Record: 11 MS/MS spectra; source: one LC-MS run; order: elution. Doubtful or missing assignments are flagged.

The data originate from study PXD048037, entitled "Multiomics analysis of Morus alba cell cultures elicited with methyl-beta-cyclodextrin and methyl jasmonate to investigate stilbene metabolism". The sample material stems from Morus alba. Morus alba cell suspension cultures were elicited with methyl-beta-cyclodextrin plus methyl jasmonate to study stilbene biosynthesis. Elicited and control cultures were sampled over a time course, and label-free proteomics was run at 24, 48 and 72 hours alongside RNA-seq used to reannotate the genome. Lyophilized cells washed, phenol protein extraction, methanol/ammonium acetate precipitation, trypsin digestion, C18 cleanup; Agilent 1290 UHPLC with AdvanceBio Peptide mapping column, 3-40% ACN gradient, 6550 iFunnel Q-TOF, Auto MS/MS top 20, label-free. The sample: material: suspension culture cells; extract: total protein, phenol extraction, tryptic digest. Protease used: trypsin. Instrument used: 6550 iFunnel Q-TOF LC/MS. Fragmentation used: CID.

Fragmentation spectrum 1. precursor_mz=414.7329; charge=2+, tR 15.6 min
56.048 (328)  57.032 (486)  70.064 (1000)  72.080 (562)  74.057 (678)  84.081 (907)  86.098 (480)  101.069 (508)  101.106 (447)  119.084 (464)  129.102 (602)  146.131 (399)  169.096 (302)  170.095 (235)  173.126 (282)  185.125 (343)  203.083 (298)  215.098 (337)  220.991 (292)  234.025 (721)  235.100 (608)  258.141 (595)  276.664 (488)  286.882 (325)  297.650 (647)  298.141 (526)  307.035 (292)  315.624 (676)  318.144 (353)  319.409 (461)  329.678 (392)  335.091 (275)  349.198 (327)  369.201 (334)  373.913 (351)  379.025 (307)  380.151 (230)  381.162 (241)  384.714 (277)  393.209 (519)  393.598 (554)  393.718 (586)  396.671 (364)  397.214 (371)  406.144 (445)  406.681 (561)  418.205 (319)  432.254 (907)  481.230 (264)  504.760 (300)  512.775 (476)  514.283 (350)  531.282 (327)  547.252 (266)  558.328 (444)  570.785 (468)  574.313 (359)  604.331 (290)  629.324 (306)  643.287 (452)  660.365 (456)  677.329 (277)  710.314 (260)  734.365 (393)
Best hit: no reliable match

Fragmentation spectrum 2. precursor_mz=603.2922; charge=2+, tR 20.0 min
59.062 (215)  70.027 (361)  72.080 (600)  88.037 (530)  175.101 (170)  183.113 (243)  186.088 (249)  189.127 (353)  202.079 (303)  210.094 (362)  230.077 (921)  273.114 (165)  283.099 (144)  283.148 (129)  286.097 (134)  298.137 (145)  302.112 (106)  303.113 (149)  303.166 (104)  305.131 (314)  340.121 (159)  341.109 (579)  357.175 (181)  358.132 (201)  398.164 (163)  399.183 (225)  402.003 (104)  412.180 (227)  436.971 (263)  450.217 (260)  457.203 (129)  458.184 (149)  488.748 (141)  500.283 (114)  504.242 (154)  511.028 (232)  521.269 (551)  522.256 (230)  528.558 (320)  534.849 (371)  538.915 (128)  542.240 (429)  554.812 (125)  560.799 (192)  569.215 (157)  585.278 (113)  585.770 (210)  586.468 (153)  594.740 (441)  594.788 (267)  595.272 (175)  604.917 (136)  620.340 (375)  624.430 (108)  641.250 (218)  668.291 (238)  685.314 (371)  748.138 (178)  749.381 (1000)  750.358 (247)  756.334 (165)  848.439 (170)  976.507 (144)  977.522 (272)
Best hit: DNAGVEVASSTR, 65%
Annotated peaks: 72.080 immonium V, 186.088 int(NA), 202.079 a2, 230.077 b2, 283.099 b3-H2O, 340.121 b4-H2O, 341.109 b4-NH3, 357.175 int(AGVE), 358.132 b4, 457.203 b5, 488.748 y10++, 504.242 y5-NH3, 521.269 y5, 569.215 b6-NH3, 594.788 precursor-NH3++, 620.340 y6, 668.291 b7-NH3, 685.314 b7, 749.381 y7, 848.439 y8, 976.507 y10

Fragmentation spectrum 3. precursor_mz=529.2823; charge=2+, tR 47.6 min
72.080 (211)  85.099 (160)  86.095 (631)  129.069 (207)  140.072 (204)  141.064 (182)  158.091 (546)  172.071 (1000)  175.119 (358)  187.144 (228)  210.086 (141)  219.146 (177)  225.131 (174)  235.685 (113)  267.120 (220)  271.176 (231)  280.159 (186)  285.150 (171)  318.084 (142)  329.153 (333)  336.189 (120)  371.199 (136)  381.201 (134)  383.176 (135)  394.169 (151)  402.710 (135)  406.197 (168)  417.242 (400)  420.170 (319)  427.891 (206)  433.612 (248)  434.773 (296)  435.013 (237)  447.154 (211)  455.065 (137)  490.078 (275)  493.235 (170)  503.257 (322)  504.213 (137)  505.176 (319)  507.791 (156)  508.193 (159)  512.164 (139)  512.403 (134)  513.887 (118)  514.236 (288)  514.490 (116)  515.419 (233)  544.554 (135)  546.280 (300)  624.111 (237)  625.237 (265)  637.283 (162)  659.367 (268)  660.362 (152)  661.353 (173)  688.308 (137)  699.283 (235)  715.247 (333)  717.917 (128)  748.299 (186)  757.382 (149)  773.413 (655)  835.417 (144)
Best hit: not identified

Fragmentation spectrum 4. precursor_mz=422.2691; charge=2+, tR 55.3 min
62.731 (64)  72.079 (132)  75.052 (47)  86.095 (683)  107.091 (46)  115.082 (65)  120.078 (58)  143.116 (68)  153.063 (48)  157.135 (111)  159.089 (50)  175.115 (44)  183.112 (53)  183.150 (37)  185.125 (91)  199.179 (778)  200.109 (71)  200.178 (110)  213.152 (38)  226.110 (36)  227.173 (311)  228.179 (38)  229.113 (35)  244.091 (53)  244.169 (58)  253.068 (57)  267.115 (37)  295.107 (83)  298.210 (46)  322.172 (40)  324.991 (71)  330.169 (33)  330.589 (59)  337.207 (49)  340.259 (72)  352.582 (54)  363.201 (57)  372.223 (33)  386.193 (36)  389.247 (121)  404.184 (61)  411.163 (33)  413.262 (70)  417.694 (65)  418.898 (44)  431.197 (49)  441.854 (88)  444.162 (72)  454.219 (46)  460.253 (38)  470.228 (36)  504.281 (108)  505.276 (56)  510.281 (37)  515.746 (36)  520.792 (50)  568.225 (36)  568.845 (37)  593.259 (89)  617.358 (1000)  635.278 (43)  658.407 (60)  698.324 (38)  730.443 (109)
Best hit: unassigned

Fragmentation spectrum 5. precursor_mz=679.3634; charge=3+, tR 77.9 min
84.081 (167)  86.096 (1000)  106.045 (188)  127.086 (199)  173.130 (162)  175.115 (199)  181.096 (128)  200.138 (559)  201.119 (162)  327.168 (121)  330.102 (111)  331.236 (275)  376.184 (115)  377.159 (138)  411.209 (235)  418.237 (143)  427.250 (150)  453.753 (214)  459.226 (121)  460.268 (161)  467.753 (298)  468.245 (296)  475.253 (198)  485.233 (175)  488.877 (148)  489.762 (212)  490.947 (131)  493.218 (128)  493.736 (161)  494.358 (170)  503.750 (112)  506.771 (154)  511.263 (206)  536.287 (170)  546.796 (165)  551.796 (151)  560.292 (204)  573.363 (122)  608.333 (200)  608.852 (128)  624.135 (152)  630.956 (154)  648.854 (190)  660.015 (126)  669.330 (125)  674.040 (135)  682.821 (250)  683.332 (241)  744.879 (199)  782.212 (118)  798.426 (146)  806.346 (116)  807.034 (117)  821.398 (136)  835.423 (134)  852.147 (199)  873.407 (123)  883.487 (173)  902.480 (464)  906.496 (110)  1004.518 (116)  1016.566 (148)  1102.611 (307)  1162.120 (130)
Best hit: [Carbamyl]-NIKHNGNISLDDVIEIAK, 45%; else NIK[Carbamyl]HNGNISLDDVIEIAK, 40%
Annotated peaks, taking the likeliest candidate: 84.081 immonium K-NH3, 86.096 immonium L/I, 200.138 y2-H2O, 331.236 y3, 411.209 b7++, 459.226 b8-NH3++, 460.268 y4, 467.753 b8++, 511.263 b9++, 536.287 b4, 551.796 y10++, 573.363 y5, 682.821 b12++, 821.398 b7, 883.487 y16++, 902.480 y8, 1102.611 y10

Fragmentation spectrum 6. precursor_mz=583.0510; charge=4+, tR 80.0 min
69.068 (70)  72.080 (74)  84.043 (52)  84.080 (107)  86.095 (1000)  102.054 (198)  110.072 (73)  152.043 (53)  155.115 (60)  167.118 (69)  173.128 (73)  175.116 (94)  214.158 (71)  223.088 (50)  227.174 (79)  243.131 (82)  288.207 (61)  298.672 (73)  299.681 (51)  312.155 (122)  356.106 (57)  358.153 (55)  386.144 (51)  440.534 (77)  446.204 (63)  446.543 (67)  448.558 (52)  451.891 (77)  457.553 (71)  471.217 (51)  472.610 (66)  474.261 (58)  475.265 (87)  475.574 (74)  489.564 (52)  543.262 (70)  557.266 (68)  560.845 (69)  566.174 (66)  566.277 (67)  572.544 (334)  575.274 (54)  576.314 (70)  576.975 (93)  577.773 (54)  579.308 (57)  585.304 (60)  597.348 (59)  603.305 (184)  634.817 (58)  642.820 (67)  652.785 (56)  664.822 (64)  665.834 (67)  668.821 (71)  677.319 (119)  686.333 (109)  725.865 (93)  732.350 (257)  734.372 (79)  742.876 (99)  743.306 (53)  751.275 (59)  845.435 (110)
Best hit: FHWKPTC[Carbamidomethyl]GVK[Carbamyl]SLLEEDAIR, 85%
Annotated peaks: 72.080 immonium V, 84.043 immonium E-H2O, 84.080 immonium K-NH3, 86.095 immonium L/I, 102.054 immonium E, 110.072 immonium H, 175.116 y1, 227.174 int(LL), 288.207 y2, 471.217 b3, 474.261 y4, 557.266 b9++, 585.304 y5-H2O, 603.305 y5, 642.820 b10++, 677.319 b11-H2O++, 686.333 b11++, 732.350 y6, 734.372 b12-NH3++, 742.876 b12++, 845.435 y7

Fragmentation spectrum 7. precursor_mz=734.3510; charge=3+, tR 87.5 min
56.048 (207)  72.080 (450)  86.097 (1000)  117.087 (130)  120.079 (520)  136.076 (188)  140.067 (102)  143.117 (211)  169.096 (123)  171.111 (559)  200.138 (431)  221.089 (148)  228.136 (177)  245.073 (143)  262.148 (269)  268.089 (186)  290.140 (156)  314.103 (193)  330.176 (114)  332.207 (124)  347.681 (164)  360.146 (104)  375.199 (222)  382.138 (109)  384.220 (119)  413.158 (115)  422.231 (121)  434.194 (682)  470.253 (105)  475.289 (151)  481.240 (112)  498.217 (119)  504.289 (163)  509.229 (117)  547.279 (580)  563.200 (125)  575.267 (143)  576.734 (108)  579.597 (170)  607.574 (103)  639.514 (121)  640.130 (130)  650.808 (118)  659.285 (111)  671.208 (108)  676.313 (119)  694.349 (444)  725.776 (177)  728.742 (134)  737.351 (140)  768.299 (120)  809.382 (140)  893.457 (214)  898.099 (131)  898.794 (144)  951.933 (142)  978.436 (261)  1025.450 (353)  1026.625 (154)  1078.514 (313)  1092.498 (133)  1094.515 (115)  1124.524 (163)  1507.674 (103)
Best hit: GILGYTEEDVVS[Formyl]TDFIGDSR, 55%; else GILGYTEEDVVST[Formyl]DFIGDSR, 30%
Annotated peaks, taking the likeliest candidate: 72.080 immonium V, 86.097 immonium L/I, 120.079 immonium F, 136.076 immonium Y, 143.117 a2, 171.111 b2, 221.089 int(GY), 262.148 y2, 347.681 y6++, 360.146 y3-NH3, 434.194 y4, 504.289 b5, 547.279 y5, 694.349 y6, 809.382 y7, 978.436 b9, 1025.450 y9, 1124.524 y10, 1507.674 b14

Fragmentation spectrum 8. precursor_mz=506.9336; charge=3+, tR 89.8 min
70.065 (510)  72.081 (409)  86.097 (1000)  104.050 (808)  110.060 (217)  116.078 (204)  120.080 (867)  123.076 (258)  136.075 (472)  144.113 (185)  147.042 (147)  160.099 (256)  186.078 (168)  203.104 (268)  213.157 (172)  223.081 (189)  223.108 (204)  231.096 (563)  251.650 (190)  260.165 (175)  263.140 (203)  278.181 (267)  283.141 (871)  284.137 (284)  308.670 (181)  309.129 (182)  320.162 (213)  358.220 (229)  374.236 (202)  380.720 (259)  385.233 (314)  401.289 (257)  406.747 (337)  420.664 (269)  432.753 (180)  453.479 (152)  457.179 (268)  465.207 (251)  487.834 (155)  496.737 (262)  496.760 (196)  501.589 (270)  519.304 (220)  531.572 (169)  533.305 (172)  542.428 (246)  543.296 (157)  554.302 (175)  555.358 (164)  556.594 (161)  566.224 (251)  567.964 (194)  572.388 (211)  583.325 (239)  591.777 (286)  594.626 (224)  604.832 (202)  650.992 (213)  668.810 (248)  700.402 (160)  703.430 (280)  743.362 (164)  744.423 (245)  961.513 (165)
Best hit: FYTEAFGMK[Carbamyl]LLR, 30%
Annotated peaks: 86.097 immonium L/I, 104.050 immonium M, 120.080 immonium F, 136.075 immonium Y, 278.181 y4-NH3++, 283.141 a2, 401.289 y3, 554.302 y9++, 555.358 y4-NH3, 572.388 y4, 604.832 y10++, 703.430 y5

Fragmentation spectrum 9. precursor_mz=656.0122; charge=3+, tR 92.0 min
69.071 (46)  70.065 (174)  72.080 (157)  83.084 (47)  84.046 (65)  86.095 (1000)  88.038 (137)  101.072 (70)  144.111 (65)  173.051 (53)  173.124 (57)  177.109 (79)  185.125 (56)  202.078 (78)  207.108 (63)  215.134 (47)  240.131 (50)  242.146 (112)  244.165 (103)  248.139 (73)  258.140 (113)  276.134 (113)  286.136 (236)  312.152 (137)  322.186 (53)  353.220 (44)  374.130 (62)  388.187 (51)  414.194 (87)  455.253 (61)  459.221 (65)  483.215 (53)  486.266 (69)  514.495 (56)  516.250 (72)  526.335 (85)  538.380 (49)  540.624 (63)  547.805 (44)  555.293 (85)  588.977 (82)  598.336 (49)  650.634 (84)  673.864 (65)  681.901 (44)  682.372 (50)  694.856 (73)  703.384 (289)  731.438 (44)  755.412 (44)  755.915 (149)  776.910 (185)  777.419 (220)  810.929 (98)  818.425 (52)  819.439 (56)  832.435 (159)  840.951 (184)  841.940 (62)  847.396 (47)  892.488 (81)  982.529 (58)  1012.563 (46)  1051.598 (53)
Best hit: DGIQFPDVIHAFK[Carbamyl]PNPK, 35%
Annotated peaks: 70.065 immonium P, 72.080 immonium V, 86.095 immonium L/I, 88.038 a1, 173.051 b2, 242.146 int(IQ), 244.165 y2, 248.139 int(QF-CO), 258.140 a3, 276.134 int(QF), 286.136 b3, 312.152 int(PDV), 322.186 int(IHA), 414.194 b4, 455.253 y4, 459.221 int(FPDV), 486.266 int(IQFP), 547.805 y9++, 694.856 y12-NH3++, 703.384 y12++, 776.910 y13++, 777.419 y13++ isotope, 832.435 y14-NH3++, 840.951 y14++

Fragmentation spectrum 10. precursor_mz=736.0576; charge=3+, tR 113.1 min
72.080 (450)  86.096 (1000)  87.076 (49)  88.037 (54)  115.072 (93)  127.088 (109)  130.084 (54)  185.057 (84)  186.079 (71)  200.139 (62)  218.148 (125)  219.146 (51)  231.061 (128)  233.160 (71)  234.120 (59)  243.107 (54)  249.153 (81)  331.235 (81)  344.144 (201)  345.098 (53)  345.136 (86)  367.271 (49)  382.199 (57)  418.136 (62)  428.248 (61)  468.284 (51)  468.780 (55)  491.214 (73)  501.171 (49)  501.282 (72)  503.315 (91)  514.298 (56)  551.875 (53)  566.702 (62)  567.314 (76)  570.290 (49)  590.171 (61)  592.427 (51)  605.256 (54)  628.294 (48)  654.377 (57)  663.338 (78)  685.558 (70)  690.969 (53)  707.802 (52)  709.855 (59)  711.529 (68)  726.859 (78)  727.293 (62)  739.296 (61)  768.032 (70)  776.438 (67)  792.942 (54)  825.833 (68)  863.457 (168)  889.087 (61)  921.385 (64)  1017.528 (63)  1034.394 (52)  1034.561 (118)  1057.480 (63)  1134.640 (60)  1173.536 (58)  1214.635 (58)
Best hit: DDLFNINAGIVKTLC[Carbamidomethyl]EAIAK with an M+1 precursor, 65%; else DDLFNIN[Deamidated]AGIVKTLC[Carbamidomethyl]EAIAK, 10%
Annotated peaks, taking the likeliest candidate: 72.080 immonium V, 86.096 immonium L/I, 130.084 y1-NH3, 200.139 y2-H2O, 218.148 y2, 231.061 b2, 243.107 int(NAG), 331.235 y3, 344.144 b3, 491.214 b4, 605.256 b5

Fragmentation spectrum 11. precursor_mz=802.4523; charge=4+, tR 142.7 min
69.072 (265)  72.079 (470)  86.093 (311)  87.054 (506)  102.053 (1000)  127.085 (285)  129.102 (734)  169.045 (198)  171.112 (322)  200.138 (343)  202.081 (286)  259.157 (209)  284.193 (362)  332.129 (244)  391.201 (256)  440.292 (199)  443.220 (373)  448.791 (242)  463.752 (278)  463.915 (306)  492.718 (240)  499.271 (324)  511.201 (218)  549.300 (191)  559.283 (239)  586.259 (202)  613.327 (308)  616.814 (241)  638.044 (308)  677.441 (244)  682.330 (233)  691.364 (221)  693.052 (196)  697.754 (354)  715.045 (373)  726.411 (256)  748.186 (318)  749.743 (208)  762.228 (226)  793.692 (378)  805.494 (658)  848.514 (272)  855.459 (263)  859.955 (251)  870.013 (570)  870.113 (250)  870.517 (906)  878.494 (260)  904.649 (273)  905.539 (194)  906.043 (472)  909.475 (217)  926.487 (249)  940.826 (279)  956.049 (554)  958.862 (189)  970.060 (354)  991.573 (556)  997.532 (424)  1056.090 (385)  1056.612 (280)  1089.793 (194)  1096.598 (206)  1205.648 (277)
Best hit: LSNQLGLEAAVEATAEFLNK[Carbamyl]AVKPVLVGGPK, 10%; else LSNQLGLEAAVEATAEFLNKAVK[Carbamyl]PVLVGGPK, 10%; else LSNQLGLEAAVEATAEFLNKAVKPVLVGGPK[Carbamyl], 5%
Annotated peaks, taking the likeliest candidate: 72.079 immonium V, 87.054 immonium N, 102.053 immonium E, 129.102 y1-H2O, 443.220 b4, 613.327 b6, 726.411 b7, 805.494 y15++, 855.459 b8, 870.013 y16++, 870.517 y16++ isotope, 905.539 y17++, 909.475 b9-NH3, 926.487 b9, 956.049 y18++, 991.573 y19++, 997.532 b10, 1056.090 y20++, 1096.598 b11